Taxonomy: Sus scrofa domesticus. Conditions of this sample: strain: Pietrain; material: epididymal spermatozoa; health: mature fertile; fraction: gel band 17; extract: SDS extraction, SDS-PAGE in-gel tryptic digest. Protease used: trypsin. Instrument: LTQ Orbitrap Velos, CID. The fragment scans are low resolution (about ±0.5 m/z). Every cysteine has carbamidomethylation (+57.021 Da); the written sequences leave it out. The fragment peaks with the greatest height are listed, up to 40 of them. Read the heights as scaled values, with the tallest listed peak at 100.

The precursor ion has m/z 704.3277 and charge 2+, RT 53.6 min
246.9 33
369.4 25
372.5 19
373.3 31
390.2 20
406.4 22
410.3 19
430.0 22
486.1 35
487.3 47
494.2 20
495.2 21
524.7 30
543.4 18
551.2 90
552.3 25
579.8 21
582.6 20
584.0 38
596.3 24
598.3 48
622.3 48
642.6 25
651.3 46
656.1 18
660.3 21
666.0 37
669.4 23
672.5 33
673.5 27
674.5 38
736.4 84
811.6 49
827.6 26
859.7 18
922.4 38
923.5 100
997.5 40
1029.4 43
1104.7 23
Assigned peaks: 494.2 -> y4+ | 551.2 -> y5+ +G | 622.3 -> y6+ +A | 736.4 -> y7+ +N | 922.4 -> y8+ +W | 598.3 -> y10++ +CI | 373.3 -> b3+ +VLC | 486.1 -> b4+ +I | 672.5 -> b5+ +W | 1029.4 -> b9+ | 552.3 -> y5+ isotope
Peptide: VLCIWNAGDGM[Oxidation]R
ID confidence: near certain, 99%
Runners-up: nothing close
Chemical formula: C59H94N18O18S2 | Explained intensity: 36% | Backbone bonds with an ion: 8 of 11 | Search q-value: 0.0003 | Neutral mass: 1406.641 Da